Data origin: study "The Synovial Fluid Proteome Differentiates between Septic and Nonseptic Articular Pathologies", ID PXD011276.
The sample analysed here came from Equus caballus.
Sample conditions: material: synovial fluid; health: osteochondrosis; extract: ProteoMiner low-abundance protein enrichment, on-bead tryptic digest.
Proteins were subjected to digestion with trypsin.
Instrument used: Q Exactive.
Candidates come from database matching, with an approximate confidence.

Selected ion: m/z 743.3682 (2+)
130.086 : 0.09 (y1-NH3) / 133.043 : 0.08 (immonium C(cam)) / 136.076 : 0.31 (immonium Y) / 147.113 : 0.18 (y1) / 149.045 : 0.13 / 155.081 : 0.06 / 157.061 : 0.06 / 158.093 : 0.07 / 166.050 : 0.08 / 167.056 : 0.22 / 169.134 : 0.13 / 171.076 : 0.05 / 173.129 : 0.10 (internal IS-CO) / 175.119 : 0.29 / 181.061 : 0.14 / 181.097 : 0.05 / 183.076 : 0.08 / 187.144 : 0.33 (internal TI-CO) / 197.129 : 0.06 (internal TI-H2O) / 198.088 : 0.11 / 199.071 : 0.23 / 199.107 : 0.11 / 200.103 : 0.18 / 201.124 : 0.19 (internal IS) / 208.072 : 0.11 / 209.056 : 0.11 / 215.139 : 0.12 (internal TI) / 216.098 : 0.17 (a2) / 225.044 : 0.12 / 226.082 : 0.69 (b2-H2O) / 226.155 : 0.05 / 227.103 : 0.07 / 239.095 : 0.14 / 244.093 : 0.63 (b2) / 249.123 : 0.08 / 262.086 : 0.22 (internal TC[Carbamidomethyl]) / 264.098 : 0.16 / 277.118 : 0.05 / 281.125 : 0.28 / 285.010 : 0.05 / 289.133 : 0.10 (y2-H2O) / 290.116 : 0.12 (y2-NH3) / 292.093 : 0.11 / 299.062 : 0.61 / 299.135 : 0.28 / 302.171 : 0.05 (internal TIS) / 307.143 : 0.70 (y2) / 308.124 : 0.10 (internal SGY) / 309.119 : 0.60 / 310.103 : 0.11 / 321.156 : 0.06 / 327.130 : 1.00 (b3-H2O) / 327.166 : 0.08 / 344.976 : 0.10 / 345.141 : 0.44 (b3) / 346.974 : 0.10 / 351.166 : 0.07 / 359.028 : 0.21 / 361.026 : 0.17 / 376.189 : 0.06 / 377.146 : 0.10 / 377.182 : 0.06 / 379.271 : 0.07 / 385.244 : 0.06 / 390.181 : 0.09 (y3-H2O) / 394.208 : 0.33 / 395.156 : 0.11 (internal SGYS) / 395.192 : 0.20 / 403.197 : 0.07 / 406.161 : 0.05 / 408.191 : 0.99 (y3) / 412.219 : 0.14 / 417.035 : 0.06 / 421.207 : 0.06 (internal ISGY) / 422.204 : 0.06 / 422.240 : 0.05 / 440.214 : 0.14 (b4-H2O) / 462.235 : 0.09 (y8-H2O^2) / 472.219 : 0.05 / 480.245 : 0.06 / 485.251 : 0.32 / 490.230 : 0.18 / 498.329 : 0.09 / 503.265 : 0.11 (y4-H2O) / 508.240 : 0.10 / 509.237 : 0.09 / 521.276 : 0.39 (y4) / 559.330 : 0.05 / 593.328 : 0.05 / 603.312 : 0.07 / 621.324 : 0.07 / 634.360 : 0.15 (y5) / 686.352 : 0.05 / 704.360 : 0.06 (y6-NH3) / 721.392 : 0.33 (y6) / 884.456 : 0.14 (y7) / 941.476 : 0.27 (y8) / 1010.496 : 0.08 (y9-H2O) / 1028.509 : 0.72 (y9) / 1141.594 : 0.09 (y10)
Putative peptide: ENTISGYSLLTC[Carbamidomethyl]K
Estimated confidence: 0.99
Chemical formula: C63H104N16O23S | Theoretical neutral mass: 1484.7181 Da | Precursor mass error: +2.5 ppm | Matched intensity: 54% | Bond coverage: 11 of 12 | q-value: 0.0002 | Neutral mass: 1484.722 Da